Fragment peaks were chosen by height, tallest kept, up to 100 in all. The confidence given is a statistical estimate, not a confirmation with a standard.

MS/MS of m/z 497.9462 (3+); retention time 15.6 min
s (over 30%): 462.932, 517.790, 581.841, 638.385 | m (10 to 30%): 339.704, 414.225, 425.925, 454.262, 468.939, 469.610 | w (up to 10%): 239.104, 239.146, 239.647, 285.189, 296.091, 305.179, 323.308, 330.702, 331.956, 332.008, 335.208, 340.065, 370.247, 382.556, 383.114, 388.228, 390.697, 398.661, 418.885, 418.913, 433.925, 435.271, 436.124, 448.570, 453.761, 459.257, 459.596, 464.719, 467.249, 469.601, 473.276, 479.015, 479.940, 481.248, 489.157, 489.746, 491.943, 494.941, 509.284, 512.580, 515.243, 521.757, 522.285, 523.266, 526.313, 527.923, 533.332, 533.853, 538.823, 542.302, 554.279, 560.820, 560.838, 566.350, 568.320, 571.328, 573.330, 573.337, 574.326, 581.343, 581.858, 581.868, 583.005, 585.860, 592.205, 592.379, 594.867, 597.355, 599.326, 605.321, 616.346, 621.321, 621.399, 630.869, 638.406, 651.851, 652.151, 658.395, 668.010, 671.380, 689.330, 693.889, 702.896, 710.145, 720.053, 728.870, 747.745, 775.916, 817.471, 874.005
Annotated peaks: y5++ (339.704) | y7++ (453.761) | y8++ (517.790) | y9++ (581.841) | y9+++ (388.228) | y10++ (638.385) | y11++ (702.896) | b8++ (481.248) | b11++ (693.889) | y5-H2O++ (330.702) | y8-NH3++ (509.284) | y9-NH3++ (573.330) | b5-H2O+ (568.320) | parent-H2O+++ (491.943)
Proposed peptides: {"SEIKQVEFRRLS": 0.99}
Calculated mass: 1490.8205 Da
Precursor mass error: -2.5 ppm
Species: Mus musculus
Order not shown by the fragments: V6-E7, R9-L11

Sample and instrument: Organism of origin: Mus musculus. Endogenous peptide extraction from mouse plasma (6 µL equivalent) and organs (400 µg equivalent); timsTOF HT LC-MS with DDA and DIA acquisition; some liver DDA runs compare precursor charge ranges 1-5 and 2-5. Conditions of this sample: material: muscle; extract: endogenous peptide extract. The peptides went into the measurement without being digested by a protease. The mass spectrometer used for acquisition was timsTOF HT.